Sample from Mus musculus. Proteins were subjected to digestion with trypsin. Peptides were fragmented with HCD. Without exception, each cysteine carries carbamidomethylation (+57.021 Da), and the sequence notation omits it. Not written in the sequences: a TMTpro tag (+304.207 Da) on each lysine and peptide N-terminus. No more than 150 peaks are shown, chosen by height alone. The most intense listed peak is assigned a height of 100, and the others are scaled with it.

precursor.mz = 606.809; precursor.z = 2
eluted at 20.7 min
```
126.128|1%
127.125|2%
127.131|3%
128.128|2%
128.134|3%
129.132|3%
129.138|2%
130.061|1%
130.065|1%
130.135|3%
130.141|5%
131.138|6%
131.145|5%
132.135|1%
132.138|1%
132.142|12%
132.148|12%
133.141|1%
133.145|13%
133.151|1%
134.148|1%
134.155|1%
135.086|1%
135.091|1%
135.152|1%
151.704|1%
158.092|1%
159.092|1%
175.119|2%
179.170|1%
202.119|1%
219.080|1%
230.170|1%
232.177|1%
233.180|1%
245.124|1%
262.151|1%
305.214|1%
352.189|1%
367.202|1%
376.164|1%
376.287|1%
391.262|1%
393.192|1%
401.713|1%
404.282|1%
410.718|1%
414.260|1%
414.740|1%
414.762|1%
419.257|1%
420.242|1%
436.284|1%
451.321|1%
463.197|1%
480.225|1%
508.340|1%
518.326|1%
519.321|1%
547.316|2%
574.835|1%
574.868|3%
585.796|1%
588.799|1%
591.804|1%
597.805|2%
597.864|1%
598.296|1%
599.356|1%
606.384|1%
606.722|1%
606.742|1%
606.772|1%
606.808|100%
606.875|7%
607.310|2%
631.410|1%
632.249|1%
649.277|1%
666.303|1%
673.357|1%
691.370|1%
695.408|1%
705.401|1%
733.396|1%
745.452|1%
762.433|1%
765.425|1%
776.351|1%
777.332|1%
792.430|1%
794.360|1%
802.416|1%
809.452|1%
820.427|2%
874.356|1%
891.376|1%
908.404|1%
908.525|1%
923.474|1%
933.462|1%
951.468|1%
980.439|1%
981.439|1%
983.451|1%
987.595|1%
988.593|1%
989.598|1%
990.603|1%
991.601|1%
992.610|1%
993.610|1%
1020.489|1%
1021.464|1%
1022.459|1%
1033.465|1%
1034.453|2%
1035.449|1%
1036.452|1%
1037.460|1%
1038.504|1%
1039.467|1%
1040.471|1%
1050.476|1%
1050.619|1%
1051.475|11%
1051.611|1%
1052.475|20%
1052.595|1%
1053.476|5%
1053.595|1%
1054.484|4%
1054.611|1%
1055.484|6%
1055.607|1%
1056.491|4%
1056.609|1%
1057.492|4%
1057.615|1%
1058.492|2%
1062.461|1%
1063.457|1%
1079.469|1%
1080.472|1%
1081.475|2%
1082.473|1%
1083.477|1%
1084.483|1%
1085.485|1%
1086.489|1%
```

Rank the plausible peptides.
* NQWSMSR, almost certain, 99%

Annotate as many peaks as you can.
- 606.81: prec²⁺
- 133.15: reporter ion
- 132.14: reporter ion
- 132.15: reporter ion
- 131.14: reporter ion
- 130.14: reporter ion
- 131.15: reporter ion
- 129.13: reporter ion
- 128.13: reporter ion
- 130.14: reporter ion
- 127.13: reporter ion
- 175.12: y(1)
- 607.31: prec²⁺ iso1
- 129.14: reporter ion
- 127.13: reporter ion
- 597.81: prec-H2O²⁺
- 128.13: reporter ion
- 820.43: b(4)
- 547.32: b(2)
- 135.15: reporter ion
- 134.15: reporter ion
- 134.16: reporter ion
- 598.30: prec-NH3²⁺
- 245.12: y(2)-NH3
- 733.40: b(3)
- 794.36: y(6)
- 133.15: reporter ion
- 951.47: b(5)
- 419.26: b(1)
- 802.42: b(4)-H2O
- 1038.50: b(6)
- 158.09: y(1)-NH3
- 666.30: y(5)
- 159.09: imm. W
- 126.13: reporter ion
- 705.40: a(3)
- 480.23: y(4)
- 305.21: intact tag
- 376.16: y(3)-NH3
- 262.15: y(2)
- 463.20: y(4)-NH3
- 393.19: y(3)
- 519.32: a(2)
- 649.28: y(5)-NH3
- 933.46: b(5)-H2O
- 792.43: a(4)
- 777.33: y(6)-NH3
- 132.14: reporter ion
- 1020.49: b(6)-H2O
- 923.47: a(5)
- 391.26: a(1)
- 133.14: reporter ion
- 132.14: reporter ion
- 1021.46: b(6)-NH3
- 776.35: y(6)-H2O

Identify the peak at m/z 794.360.
Peak at m/z 794.360, assigned y(6): the last 6 residues (QWSMSR), charge 1+.

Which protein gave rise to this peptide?
Exportin-7 (Xpo7, Q9EPK7), residues 997 to 1003.

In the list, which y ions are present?
y1, y2, y3, y4, y5 and y6.

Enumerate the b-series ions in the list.
b1, b2, b3, b4, b5 and b6.